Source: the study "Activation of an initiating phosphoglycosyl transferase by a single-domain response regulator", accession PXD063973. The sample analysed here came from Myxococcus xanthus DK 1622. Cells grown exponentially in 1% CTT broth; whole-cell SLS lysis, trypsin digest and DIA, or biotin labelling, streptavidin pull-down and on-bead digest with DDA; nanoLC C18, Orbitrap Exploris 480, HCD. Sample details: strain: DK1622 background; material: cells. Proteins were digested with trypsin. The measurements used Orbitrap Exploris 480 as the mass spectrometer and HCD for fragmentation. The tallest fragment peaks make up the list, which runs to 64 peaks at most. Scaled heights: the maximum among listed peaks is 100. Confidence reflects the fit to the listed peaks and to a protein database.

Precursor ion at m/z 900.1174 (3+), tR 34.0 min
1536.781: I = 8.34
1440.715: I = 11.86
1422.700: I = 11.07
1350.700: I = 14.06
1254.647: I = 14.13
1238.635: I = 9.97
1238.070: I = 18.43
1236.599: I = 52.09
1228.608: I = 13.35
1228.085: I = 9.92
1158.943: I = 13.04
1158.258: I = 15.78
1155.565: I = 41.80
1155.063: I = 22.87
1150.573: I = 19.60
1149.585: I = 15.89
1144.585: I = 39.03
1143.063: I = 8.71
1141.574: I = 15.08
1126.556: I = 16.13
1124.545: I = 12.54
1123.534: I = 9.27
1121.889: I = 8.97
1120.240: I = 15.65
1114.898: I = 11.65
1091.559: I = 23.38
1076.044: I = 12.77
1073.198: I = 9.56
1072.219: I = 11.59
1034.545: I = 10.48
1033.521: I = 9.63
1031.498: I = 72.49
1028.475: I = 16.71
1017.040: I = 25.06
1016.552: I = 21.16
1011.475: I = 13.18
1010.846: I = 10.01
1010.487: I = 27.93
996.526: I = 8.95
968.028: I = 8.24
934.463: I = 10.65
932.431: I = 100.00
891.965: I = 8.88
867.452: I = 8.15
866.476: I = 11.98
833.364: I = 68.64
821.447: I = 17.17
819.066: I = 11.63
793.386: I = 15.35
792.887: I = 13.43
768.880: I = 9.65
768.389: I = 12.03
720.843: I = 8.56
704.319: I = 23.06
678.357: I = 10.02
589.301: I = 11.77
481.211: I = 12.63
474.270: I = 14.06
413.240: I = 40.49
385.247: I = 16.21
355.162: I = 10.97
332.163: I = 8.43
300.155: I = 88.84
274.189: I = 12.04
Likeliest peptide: AEVIPEQVEGGTETLLVVEDDAEVR selected as M+1, 90%
Modifications: none | Formula: C115H189N29O45 | Theoretical neutral mass: 2696.3392 Da | Matched intensity: 40% | Stretches of unproven order: A1-V3, P5-L15, A22-E23, V24-R25
Explained peaks: y2+ 274.19; y4+ 474.27; y5+ 589.30; y6+ 704.32; y7+ 833.36; y8+ 932.43; y9+ 1031.50; y10+ 1144.59; y21++ 1143.06; b3+ 300.16; b4+ 413.24; a4+ 385.25; int PEQ 355.16